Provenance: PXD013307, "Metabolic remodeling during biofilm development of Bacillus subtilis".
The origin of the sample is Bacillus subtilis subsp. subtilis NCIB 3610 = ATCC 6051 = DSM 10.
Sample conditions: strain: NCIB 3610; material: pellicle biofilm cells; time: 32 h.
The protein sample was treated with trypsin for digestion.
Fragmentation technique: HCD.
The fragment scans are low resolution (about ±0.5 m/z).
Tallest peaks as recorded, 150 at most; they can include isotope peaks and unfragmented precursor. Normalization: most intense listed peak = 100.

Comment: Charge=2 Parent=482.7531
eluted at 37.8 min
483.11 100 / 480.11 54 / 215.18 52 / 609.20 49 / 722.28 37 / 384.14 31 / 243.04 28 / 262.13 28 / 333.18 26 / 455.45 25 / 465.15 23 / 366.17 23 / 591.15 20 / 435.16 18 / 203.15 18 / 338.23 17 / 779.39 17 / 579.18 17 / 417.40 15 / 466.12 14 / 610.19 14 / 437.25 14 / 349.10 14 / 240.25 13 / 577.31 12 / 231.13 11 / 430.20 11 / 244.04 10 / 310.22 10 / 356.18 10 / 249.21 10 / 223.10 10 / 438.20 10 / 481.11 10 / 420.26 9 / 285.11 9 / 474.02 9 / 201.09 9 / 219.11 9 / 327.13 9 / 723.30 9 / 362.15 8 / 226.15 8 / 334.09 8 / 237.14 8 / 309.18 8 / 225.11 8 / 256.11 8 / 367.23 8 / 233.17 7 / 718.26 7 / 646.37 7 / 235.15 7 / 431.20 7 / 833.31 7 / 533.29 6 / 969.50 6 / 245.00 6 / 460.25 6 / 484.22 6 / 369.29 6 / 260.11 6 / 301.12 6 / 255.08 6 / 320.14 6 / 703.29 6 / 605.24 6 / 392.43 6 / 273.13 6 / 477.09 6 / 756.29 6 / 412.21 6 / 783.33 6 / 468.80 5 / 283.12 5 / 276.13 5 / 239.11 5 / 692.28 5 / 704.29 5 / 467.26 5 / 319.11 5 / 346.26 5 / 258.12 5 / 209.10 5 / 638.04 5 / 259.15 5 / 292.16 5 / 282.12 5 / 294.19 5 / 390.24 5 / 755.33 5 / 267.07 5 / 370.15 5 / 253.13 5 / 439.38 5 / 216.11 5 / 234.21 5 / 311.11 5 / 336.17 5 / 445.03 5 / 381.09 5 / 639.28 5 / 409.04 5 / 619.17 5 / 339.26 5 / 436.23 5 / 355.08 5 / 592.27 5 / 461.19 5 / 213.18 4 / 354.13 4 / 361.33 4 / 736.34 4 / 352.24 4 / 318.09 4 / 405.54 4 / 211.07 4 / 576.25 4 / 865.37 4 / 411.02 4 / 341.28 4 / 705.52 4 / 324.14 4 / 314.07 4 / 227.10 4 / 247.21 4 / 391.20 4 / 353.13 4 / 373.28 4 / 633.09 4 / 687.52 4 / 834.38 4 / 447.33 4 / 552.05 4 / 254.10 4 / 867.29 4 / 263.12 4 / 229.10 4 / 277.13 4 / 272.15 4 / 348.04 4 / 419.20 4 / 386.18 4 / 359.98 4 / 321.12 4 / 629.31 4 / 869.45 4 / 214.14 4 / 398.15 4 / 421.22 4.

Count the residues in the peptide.
Length: 8 residues.

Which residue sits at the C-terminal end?
K, lysine.

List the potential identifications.
ELLEFADK
ID confidence: confident

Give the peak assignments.
215.18	a2
225.11	b2-H2O
243.04	b2
262.13	y2
333.18	y3
356.18	b3
480.11	y4
481.11	y4 isotope
609.20	y5
610.19	y5 isotope
703.29	b6
722.28	y6
723.30	y6 isotope

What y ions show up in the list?
y2, y3, y4, y5 and y6.

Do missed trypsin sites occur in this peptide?
No.

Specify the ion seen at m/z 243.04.
Peak m/z 243.04 -> b2: the first 2 residues (EL), charge 1+.